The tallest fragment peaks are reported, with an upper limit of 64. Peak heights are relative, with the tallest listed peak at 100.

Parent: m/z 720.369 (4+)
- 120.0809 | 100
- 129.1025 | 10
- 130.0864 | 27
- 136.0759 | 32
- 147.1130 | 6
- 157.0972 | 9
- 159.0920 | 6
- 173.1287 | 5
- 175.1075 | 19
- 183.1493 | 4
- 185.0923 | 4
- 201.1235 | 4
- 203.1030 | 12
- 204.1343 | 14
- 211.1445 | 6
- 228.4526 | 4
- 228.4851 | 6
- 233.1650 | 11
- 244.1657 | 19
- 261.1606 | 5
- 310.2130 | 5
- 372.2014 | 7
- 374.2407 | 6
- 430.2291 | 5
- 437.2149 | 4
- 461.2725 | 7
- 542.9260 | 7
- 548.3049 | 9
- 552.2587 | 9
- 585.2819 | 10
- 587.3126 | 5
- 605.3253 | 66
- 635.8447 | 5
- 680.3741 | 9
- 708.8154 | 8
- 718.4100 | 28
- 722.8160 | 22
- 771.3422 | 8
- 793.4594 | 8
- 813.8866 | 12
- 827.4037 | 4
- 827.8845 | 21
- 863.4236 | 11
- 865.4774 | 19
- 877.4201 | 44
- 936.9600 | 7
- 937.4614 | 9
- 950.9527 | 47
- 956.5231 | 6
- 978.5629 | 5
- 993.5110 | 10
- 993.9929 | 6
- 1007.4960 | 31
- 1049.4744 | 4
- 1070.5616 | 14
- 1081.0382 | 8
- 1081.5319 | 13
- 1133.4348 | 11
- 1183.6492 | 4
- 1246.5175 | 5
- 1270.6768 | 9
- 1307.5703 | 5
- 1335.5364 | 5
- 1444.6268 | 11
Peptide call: RKENGWYDEEHPLVFLFLGSSGIGK
How sure: very high
Modifications: none | Formula: C133H196N34O38 | Bonds covered: 15 of 24 | Source protein: Mitochondrial disaggregase (CLPB, Q9H078) | Order not shown by the fragments: R1-D8, G22-I23
Ion assignments: [(147.1130, "y1 +K"), (204.1343, "y2 +G"), (374.2407, "y4 +GI"), (461.2725, "y5 +S"), (548.3049, "y6 +S"), (605.3253, "y7 +G"), (718.4100, "y8 +L"), (865.4774, "y9 +F"), (978.5629, "y10 +L"), (1049.4744, "b8"), (1307.5703, "b10 +EE"), (1444.6268, "b11 +H"), (722.8160, "b11^2"), (771.3422, "b12^2 +P"), (827.8845, "b13^2 +L"), (552.2587, "b13^3"), (877.4201, "b14^2 +V"), (585.2819, "b14^3"), (950.9527, "b15^2 +F"), (1007.4960, "b16^2 +L"), (1081.0382, "b17^2 +F"), (129.1025, "y1-18"), (130.0864, "y1-17"), (587.3126, "y7-18"), (183.1493, "int PL-28"), (211.1445, "int PL"), (233.1650, "int FL-28"), (261.1606, "int FL"), (310.2130, "int PLV"), (120.0809, "F immonium"), (136.0759, "Y immonium"), (159.0920, "W immonium"), (1081.5319, "b17^2 13C")]
Another precursor seems to contribute: TTFAWHTEDMDLYSINYLHLGEPK/4 at m/z 721.09, with b2 203.1030, y2 244.1657, y4 430.2291, y6 680.3741, y7 793.4594, y8 956.5231, y9 1070.5616, y10 1183.6492, y11 1270.6768, b11 1335.5364

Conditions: Species: Homo sapiens. The digesting enzyme was trypsin. The peptide ions were fragmented by HCD; the mass spectrometer was Orbitrap Exploris 480.